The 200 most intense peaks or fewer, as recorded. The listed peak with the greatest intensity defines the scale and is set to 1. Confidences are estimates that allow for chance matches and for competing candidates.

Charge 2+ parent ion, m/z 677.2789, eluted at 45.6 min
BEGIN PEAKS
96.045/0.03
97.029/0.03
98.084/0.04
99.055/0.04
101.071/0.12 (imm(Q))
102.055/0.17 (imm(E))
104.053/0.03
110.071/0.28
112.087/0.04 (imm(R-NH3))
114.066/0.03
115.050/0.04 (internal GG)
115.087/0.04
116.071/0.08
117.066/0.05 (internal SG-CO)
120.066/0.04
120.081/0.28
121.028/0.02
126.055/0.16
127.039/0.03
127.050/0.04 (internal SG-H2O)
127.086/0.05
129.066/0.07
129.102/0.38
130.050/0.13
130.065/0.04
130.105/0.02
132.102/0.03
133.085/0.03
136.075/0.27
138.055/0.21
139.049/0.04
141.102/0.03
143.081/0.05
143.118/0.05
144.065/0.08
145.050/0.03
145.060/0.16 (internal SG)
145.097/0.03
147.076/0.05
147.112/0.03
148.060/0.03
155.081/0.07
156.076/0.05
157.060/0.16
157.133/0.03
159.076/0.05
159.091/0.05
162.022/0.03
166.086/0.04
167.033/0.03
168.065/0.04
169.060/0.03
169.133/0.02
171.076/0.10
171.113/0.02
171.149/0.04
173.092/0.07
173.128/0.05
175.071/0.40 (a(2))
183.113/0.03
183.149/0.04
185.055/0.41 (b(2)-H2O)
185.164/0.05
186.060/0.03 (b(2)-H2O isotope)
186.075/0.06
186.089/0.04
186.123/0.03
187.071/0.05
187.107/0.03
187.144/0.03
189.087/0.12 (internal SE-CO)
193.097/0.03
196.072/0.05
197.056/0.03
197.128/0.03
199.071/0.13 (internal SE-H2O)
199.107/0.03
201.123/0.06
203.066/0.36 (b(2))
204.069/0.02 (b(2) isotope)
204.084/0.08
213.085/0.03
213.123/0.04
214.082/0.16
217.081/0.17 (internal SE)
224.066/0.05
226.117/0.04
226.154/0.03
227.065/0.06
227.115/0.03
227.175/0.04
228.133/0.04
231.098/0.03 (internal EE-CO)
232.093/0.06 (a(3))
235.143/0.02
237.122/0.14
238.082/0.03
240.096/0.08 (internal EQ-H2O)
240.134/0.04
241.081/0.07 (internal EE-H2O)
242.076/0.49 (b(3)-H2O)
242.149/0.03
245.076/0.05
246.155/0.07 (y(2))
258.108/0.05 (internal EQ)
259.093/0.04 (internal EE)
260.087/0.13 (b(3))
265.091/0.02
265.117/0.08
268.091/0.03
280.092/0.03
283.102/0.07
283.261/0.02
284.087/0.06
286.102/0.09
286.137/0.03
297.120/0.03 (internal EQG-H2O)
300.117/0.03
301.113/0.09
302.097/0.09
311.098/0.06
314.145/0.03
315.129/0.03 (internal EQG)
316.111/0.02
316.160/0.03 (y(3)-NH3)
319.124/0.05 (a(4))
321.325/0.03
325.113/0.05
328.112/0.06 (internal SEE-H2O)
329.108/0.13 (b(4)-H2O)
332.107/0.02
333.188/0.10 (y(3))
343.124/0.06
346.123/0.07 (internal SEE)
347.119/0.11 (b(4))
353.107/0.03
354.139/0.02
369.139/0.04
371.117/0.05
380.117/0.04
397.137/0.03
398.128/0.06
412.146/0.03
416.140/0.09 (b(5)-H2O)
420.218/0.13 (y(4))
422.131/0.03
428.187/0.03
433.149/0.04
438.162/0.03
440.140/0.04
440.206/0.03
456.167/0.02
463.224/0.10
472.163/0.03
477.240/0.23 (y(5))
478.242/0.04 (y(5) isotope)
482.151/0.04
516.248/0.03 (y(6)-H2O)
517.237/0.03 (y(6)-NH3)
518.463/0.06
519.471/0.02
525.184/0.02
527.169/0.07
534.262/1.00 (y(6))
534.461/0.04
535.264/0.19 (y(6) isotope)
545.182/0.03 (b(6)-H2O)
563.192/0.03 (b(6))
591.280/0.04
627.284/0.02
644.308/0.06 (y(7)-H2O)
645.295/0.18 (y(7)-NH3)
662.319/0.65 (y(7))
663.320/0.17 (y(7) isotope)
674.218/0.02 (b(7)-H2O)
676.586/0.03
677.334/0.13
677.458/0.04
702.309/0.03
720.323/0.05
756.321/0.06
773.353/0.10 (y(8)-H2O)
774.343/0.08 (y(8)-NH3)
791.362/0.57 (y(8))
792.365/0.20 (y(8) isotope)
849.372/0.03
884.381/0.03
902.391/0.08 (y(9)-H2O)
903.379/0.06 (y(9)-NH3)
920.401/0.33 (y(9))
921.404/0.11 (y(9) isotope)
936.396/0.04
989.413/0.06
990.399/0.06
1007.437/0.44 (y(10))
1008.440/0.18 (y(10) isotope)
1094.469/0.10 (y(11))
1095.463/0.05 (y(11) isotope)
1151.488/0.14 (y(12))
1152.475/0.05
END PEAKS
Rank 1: DSGSSEEQGGSSRA
Match confidence: 99%
Formula: C49H80N18O27 | Precursor error: -0.6 ppm | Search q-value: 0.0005 | Protein: Polymeric immunoglobulin receptor (PIGR, P01833) | Residues: 626-639

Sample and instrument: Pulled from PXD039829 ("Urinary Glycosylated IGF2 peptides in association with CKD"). Sample: Homo sapiens. Was there a digestion step? No, the peptides were measured without protease treatment.